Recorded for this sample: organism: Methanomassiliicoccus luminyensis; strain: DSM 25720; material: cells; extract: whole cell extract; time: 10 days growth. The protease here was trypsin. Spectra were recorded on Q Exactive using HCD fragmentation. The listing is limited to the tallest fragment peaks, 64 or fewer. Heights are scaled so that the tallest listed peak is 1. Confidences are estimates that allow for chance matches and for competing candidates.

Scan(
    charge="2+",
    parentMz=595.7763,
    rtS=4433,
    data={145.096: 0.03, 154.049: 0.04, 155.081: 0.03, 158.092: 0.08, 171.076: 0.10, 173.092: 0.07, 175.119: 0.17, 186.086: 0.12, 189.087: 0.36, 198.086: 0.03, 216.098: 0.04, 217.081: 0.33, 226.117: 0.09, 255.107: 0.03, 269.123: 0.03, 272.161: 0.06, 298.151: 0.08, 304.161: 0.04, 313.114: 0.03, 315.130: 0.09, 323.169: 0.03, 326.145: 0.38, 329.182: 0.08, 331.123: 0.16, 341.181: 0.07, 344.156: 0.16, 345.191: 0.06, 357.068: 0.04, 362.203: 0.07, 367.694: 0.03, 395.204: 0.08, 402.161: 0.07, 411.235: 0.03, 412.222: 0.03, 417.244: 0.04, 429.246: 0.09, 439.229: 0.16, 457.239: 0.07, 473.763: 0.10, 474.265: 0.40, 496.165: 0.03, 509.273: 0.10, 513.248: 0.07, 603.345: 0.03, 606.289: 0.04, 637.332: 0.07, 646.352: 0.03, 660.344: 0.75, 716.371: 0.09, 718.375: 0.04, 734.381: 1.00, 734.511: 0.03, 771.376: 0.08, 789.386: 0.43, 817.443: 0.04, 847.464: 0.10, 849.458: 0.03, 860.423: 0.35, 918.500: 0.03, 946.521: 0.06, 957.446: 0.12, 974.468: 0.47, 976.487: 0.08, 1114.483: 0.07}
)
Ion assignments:
ion	m/z
y1	175.119
y2	304.161
y3	417.244
y4	474.265
y5	660.344
y6	789.386
y7	860.423
y8	974.468
b2	217.081
b3	331.123
b4	402.161
y1-17	158.092
y4-17	457.239
y6-18	771.376
y8-17	957.446
b3-18	313.114
a2	189.087
NA internal	186.086
ENA internal	315.130
Suggested sequence: SENAEWGLER [almost certain, 99%]
Calculated monoisotopic mass: 1189.5364 Da; Bond coverage: 8 of 9; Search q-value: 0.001; Source protein: Cell division protein FtsZ (ftsZ, R9T8K3); Residues: 180-189